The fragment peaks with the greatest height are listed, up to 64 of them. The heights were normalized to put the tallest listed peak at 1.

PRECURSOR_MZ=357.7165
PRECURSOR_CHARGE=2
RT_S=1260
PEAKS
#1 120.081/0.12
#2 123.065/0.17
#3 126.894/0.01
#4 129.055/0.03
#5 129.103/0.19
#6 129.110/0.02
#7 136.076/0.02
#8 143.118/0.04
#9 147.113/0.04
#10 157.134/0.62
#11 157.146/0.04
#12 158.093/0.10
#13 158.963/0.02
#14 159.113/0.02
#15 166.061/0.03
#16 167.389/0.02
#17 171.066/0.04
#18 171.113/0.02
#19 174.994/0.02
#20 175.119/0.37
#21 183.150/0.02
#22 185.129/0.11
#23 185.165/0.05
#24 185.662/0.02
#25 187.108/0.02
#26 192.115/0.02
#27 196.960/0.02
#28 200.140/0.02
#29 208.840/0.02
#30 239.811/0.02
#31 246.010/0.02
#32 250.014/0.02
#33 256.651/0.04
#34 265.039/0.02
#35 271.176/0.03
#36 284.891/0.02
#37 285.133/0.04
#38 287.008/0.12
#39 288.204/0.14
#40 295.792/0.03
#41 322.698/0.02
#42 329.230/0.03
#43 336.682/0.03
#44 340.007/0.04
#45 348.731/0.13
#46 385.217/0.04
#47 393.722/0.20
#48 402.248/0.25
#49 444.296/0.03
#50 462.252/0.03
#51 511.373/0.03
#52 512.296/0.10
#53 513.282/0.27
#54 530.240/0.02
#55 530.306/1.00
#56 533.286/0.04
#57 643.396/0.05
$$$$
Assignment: ALGGQLR
Probability correct: 0.70
Alternative assignments: ALGNIAR - 0.05
Fragment matches under the best match: y_1 at 175.119; y_2 at 288.204; y_5 at 530.306; y_6 at 643.396; b_2 at 185.129; y_1-NH3 at 158.093; y_2-NH3 at 271.176; y_5-NH3 at 513.282; a_2 at 157.134; int LG-CO at 143.118; int LG at 171.113

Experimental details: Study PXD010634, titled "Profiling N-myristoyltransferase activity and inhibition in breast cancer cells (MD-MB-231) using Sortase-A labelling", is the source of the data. Organism of origin: Homo sapiens. Lysates labelled with SrtA and Biotin-ALPET-Haa (or no enzyme), chloroform/methanol precipitation, trypsin digestion, NeutrAvidin peptide enrichment, stage-tip desalting; nanoLC (50 cm PepMap, 2 h gradient) Q Exactive DDA HCD, label-free. Experimental condition: strain: MDA-MB-231; material: cell lysate; treatment: IMP-1088 (NMT inhibitor); dose: 100 nM; time: 24 h; medium: low-glucose DMEM with 10% FBS; extract: SrtA labelling with Biotin-ALPET-Haa, biotin peptide enrichment. Proteins were digested with trypsin. Peptides were fragmented with HCD and the spectra were recorded on Q Exactive.